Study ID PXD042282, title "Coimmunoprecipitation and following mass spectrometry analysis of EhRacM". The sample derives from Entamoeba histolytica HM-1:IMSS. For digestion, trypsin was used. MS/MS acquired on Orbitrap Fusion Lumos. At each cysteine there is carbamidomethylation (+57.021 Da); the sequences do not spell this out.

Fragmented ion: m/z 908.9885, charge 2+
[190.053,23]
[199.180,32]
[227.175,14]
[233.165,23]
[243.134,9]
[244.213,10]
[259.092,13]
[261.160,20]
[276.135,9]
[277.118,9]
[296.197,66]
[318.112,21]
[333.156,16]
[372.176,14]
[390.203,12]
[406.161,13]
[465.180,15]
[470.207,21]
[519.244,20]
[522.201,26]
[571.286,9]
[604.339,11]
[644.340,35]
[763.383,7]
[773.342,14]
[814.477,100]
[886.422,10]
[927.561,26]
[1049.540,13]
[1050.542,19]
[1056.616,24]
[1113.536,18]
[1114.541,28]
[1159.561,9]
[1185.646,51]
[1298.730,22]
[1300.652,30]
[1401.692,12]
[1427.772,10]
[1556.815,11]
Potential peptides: {"LFEEIEELPITTINR": 0.99}
PTMs: none; Monoisotopic mass: 1815.9618 Da; Precursor mass error: +0.3 ppm; Bond coverage: 7 of 14; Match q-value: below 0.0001
Assignments: 233.17 a(2); 261.16 b(2); 372.18 internal-EEI; 390.20 b(3); 406.16 internal-FEE; 519.24 b(4); 604.34 y(5); 814.48 y(7); 927.56 y(8); 1185.65 y(10); 1298.73 y(11); 1427.77 y(12); 1556.82 y(13)